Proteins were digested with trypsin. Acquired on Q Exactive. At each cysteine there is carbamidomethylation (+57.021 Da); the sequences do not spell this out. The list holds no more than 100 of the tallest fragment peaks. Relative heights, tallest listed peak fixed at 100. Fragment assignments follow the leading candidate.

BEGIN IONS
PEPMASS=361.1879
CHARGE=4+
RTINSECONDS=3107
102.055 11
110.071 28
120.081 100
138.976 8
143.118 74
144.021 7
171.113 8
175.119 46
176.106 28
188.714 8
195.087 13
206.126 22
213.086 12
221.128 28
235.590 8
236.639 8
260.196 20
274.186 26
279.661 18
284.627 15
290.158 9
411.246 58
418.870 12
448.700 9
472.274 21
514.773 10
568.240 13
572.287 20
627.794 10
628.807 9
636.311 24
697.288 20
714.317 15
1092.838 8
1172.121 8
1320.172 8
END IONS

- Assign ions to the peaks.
  y_1 at 175.119, y_2 at 274.186, y_3 at 411.246, y_3++ at 206.126, y_4++ at 279.661, y_8++ at 514.773, y_9++ at 572.287, y_10++ at 636.311, b_2 at 171.113, y_10-NH3++ at 627.794, a_2 at 143.118, immonium E at 102.055, immonium H at 110.071, immonium F at 120.081

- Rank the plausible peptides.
  AVQDRANEFHVR
Estimated probability: 99%

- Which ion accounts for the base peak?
  m/z: 120.081 | Ion: immonium F | Description: the immonium ion of phenylalanine

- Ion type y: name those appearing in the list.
  y1, y2, y3, y4, y8, y9 and y10.

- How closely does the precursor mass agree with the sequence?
  With a calculated m/z of 361.1878, the error comes to +0.2 ppm.